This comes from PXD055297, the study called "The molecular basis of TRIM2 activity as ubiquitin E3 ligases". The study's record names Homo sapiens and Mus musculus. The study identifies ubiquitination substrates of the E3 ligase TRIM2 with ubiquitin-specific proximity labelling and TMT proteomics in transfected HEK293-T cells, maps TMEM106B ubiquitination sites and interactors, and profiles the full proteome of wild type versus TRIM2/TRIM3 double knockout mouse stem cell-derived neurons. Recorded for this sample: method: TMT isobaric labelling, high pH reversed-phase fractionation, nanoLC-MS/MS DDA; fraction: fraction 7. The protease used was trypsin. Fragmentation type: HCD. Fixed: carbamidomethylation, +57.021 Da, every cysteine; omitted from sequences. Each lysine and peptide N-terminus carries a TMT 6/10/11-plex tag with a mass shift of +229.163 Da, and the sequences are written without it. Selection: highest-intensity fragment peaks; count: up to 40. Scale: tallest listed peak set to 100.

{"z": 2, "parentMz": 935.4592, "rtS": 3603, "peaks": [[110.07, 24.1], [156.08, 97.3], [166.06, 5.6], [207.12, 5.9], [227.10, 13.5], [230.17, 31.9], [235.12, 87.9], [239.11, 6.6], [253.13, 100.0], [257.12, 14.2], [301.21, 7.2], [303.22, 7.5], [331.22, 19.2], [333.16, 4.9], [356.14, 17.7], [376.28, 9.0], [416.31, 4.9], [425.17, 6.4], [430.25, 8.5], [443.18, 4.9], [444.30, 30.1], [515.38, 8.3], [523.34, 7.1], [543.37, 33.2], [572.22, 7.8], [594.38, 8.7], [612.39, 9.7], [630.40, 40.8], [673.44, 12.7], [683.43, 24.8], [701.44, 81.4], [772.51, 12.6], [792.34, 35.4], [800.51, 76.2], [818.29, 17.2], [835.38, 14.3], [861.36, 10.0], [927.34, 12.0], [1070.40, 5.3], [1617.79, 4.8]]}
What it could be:
#1 TLVSAVPEESEMDPH (99%)
Modified residues: only the fixed ones
Elemental formula: C77[13C]4H129N18[15N]O29S
Share of listed intensity explained: 81%
Backbone bonds with an ion: 8 of 14
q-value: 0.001
Termini: one end was not made by the enzyme
Order not fixed by the main ion series: P7-D13
Ions assigned: 110.07 imm(H) | 156.08 y1 | 227.10 internal PE | 230.17 whole tag | 235.12 y2-H2O | 253.13 y2 | 303.22 a1 | 331.22 b1 | 356.14 internal PEE | 416.31 a2 | 443.18 internal PEES | 444.30 b2 | 515.38 a3 | 543.37 b3 | 572.22 internal PEESE | 612.39 b4-H2O | 630.40 b4 | 673.44 a5 | 683.43 b5-H2O | 701.44 b5 | 772.51 a6 | 800.51 b6 | 1617.79 b13